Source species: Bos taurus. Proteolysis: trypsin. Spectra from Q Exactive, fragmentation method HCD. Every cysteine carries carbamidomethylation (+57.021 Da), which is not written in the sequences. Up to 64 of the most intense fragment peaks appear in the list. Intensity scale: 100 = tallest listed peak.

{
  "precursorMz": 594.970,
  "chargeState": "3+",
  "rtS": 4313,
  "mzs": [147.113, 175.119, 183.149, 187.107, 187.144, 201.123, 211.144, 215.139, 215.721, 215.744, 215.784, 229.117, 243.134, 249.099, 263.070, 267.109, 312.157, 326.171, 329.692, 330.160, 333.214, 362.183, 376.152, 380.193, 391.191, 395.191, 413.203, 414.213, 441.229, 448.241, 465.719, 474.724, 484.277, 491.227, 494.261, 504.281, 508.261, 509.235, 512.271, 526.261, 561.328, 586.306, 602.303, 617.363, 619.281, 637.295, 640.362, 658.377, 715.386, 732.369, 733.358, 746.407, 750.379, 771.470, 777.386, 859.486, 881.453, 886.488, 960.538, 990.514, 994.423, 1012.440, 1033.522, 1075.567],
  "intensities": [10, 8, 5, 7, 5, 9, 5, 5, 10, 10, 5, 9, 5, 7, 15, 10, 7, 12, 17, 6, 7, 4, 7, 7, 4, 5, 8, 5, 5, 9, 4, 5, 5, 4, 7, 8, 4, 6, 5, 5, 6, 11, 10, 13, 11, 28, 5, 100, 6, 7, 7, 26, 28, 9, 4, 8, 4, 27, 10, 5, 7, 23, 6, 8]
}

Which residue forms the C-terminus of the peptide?
K (lysine).

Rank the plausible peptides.
EHLEQLM[Oxidation]DLPLDSVK, probability 99%

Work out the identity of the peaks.
147.113	y1
183.149	internal LP-CO
187.107	internal SV
211.144	internal LP
215.139	internal LE-CO
243.134	internal LE
249.099	b2-H2O
263.070	internal M[Oxidation]D
267.109	b2
326.171	internal DLP
329.692	y6^2
333.214	y3
362.183	b3-H2O
376.152	internal LM[Oxidation]D
380.193	b3
413.203	internal PLDS
448.241	y4
484.277	internal LEQL
491.227	b4-H2O
508.261	y9-H2O^2
509.235	b4
512.271	internal PLDSV
561.328	y5
619.281	b5-H2O
637.295	b5
640.362	y6-H2O
658.377	y6
732.369	b6-H2O
733.358	b6-NH3
750.379	b6
886.488	y8
994.423	b8-H2O
1012.440	b8
1033.522	y9
Looks chimeric with: IDTIEIITDR [z=2] - y1 175.119, b2 229.117, y3 391.191, y4 504.281, y5 617.363, y6 746.407, y7 859.486, y8 960.538, y9 1075.567